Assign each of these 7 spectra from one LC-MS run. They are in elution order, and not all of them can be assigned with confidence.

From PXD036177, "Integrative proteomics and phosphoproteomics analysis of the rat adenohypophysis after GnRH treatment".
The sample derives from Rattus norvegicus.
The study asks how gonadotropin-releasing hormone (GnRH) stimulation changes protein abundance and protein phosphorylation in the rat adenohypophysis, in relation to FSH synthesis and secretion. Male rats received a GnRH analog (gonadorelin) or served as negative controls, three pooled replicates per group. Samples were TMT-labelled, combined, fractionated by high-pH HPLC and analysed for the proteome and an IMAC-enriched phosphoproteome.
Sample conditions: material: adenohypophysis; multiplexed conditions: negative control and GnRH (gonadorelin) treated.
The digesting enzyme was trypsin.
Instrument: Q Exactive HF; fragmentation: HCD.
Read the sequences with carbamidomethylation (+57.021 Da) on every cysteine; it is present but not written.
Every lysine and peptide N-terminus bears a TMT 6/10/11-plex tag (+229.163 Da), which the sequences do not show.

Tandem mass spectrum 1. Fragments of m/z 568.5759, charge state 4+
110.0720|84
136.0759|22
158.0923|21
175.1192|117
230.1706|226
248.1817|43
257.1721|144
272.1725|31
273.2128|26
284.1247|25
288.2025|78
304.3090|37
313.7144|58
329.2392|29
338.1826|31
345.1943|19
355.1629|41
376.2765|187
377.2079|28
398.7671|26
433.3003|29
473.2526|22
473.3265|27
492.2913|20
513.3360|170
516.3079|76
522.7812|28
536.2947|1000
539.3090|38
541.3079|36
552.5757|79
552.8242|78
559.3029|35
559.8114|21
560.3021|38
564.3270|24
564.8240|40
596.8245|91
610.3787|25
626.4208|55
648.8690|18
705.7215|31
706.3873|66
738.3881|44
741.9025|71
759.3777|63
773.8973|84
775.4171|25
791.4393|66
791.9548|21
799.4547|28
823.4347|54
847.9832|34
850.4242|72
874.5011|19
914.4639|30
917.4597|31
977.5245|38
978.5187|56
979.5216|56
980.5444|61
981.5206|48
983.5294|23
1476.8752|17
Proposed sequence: ESM(+15.99)AGNKPAN(+0.98)AVLHK
Probability correct: 0.60
Not ruled out: none of these (confidence 0.40)
Peaks accounted for: y(1)+ = 376.2765, y(2)+ = 513.3360, y(2)++ = 257.1721, y(3)+ = 626.4208, y(3)++ = 313.7144, y(5)++ = 398.7671, b(7)++ = 596.8245, b(10)++ = 738.3881, b(11)++ = 773.8973, b(12)++ = 823.4347, precursor-CH4SO++++ = 552.5757, internal-PAN(+0.98) = 284.1247, internal-PAN(+0.98)A = 355.1629, Imm-H = 110.0720, tag ion = 230.1706, precursor-CH4SO++++ M+1 = 552.8242

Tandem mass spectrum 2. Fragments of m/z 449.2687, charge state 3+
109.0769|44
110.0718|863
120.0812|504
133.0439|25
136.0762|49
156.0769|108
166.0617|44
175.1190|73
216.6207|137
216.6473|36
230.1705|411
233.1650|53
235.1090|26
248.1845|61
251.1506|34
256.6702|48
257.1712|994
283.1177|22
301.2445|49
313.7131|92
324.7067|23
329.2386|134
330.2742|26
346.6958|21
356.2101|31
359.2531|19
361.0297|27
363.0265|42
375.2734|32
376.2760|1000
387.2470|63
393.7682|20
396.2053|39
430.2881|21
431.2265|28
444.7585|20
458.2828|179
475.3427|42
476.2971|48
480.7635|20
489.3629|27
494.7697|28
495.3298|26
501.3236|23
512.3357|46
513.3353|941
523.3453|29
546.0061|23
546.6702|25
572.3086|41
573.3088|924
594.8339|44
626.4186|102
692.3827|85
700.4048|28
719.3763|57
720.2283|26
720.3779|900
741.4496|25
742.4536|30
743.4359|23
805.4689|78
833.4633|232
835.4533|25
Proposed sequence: VEN(+0.98)FIHK
Probability correct: 0.99
Molecular formula: C57[13C]8H102N12[15N]2O16
Protein's organism: Rattus norvegicus
Order not shown by the fragments: none
Peaks accounted for: y(1)+ = 376.2760, y(2)+ = 513.3353, y(2)++ = 257.1712, y(3)+ = 626.4186, y(3)++ = 313.7131, y(4)++ = 387.2470, y(5)++ = 444.7585, b(1)+ = 329.2386, b(2)+ = 458.2828, b(3)+ = 573.3088, b(4)+ = 720.3779, b(5)+ = 833.4633, y(1)-NH3+ = 359.2531, a(1)+ = 301.2445, a(2)+ = 430.2881, a(4)+ = 692.3827, a(5)+ = 805.4689, internal-IH = 251.1506, Imm-H = 110.0718, Imm-F = 120.0812, tag ion = 230.1705

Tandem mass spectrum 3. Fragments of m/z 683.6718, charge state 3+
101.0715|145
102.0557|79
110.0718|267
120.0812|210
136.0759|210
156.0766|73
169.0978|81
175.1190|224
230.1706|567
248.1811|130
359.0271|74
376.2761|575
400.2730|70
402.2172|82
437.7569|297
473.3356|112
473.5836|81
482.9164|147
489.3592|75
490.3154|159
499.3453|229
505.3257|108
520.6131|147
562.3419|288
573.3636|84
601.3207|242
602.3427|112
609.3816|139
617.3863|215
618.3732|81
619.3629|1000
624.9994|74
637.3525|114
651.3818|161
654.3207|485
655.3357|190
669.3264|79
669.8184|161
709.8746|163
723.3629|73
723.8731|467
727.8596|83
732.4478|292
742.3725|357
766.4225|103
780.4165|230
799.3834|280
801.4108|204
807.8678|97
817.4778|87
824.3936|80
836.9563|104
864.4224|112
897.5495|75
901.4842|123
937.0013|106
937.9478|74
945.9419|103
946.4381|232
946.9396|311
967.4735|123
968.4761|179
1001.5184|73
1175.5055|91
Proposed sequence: GDKDCTGN(+0.98)FCLFR
Probability correct: 0.98
Molecular formula: C82[13C]8H139N21[15N]2O27S2
Order not shown by the fragments: G1-D2, K3-D4, C5-N8
Peaks accounted for: y(1)+ = 175.1190, y(5)+ = 742.3725, y(9)+ = 1175.5055, y(11)++ = 824.3936, b(2)+ = 402.2172, b(4)++ = 437.7569, b(8)++ = 654.3207, b(9)++ = 727.8596, b(10)++ = 807.8678, b(11)++ = 864.4224, b(12)++ = 937.9478, Imm-F = 120.0812, tag ion = 230.1706

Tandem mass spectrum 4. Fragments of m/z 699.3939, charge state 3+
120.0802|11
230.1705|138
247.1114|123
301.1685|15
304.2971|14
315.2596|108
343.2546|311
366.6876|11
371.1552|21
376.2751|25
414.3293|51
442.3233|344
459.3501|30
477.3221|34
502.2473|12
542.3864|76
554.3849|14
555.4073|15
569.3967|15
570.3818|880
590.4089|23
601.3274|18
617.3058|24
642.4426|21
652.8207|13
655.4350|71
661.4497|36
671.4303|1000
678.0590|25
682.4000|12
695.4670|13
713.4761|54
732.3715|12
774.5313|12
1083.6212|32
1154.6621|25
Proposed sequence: YAHMVN(+0.98)GFTALALTK
Probability correct: 0.85
Not ruled out: none of these (confidence 0.15)
Molecular formula: C91[13C]8H156N20[15N]2O25S
Protein's organism: Rattus norvegicus
Order not shown by the fragments: Y1-H3, V5-G7, F8-A10
Peaks accounted for: y(1)+ = 376.2751, y(2)+ = 477.3221, y(3)+ = 590.4089, y(4)+ = 661.4497, y(5)+ = 774.5313, b(3)+ = 601.3274, b(3)++ = 301.1685, b(4)+ = 732.3715, b(4)++ = 366.6876, b(7)++ = 502.2473, b(9)-H2O++ = 617.3058, b(10)-H2O++ = 652.8207, Imm-F = 120.0802, tag ion = 230.1705

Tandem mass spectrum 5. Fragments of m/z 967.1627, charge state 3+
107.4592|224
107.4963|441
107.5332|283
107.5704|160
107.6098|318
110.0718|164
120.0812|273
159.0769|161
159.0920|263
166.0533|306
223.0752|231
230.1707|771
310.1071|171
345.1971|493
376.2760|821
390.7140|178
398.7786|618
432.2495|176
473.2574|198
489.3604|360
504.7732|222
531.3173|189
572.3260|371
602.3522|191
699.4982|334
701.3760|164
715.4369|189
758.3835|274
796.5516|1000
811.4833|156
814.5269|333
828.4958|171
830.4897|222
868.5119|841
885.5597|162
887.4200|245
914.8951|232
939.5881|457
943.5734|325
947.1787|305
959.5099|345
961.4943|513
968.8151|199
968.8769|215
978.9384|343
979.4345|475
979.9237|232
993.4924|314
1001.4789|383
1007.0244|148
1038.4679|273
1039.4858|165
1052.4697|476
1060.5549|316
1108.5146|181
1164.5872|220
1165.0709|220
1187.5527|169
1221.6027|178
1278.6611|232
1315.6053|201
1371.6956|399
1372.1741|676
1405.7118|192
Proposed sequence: DQVGEENWQQFSEQFPPLLK and a sodium ion in place of a proton (+21.982 Da), position not fixed by the fragments
Probability correct: 0.90
Protein's organism: Rattus norvegicus
Peaks accounted for: y(1)+ = 376.2760, y(2)+ = 489.3604, y(4)+ = 699.4982, y(5)+ = 796.5516, y(5)++ = 398.7786, y(14)++ = 1007.0244, y(17)++ = 1164.5872, b(1)+ = 345.1971, b(2)+ = 473.2574, b(3)+ = 572.3260, b(5)+ = 758.3835, b(6)+ = 887.4200, b(7)+ = 1001.4789, b(8)+ = 1187.5527, b(9)+ = 1315.6053, precursor-NH3+++ = 961.4943, Imm-F = 120.0812, Imm-W = 159.0920, tag ion = 230.1707

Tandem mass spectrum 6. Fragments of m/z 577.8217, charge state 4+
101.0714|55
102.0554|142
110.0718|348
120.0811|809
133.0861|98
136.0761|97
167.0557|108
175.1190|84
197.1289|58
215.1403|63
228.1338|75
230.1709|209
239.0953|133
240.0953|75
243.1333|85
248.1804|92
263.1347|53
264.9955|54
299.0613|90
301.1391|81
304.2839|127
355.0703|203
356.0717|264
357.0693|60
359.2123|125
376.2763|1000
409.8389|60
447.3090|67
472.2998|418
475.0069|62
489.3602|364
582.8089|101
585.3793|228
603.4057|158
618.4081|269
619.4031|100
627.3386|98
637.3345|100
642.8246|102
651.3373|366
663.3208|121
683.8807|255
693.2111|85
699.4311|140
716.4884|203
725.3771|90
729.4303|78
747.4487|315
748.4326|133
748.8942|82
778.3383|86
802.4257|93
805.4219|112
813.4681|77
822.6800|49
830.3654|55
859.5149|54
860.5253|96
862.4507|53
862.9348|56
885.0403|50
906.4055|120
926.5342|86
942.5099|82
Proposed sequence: no confident match

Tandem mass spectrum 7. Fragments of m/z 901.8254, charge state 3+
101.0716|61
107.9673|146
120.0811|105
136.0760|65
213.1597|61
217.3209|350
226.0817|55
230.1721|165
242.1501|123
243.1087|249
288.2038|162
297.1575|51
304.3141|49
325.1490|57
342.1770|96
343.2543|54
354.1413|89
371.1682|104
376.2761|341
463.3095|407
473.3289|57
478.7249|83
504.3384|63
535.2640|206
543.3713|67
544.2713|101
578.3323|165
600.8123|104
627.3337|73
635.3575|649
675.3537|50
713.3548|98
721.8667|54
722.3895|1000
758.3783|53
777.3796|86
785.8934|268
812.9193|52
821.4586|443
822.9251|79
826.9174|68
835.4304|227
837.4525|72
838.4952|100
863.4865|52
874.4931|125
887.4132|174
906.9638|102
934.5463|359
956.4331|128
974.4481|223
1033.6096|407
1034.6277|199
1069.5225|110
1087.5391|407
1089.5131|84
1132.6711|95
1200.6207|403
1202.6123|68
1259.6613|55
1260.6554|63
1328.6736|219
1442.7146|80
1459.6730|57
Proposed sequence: YSFMESLLQNQVVLVSGDSK as its M+1 isotope
Probability correct: 0.99
Molecular formula: C115[13C]8H198N26[15N]2O37S
Protein's organism: Rattus norvegicus
Order not shown by the fragments: Y1-F3
Peaks accounted for: y(1)+ = 376.2761, y(2)+ = 463.3095, y(3)+ = 578.3323, y(4)+ = 635.3575, y(5)+ = 722.3895, y(6)+ = 821.4586, y(7)+ = 934.5463, y(8)+ = 1033.6096, y(9)+ = 1132.6711, b(3)+ = 627.3337, b(4)+ = 758.3783, b(5)+ = 887.4132, b(6)+ = 974.4481, b(7)+ = 1087.5391, b(8)+ = 1200.6207, b(9)+ = 1328.6736, b(10)+ = 1442.7146, b(6)-H2O+ = 956.4331, b(7)-H2O+ = 1069.5225, internal-VL = 213.1597, internal-LQ = 242.1501, internal-QN = 243.1087, internal-NQV = 342.1770, internal-QNQ = 371.1682, Imm-Q = 101.0716, Imm-F = 120.0811, Imm-Y = 136.0760, tag ion = 230.1721